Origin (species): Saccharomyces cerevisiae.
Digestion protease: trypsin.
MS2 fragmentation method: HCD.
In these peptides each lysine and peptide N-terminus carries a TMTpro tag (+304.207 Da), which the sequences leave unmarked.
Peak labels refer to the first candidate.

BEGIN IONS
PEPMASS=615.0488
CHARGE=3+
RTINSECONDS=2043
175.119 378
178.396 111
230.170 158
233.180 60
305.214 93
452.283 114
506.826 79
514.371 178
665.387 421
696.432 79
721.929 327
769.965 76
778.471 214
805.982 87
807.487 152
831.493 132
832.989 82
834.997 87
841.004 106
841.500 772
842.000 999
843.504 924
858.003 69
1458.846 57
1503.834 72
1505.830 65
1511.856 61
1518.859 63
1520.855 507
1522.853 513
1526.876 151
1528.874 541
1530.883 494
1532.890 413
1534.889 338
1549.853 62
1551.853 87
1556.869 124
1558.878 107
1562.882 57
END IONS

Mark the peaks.
665.39 -> b6++, 175.12 -> y1, 721.93 -> b7++, 778.47 -> b8++, 514.37 -> y4, 831.49 -> y7, 452.28 -> b1, 305.21 -> tag ion, 506.83 -> b3++, 696.43 -> y9++, 769.97 -> b8-NH3++

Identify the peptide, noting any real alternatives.
FQKSTELLIR
P(correct): 0.99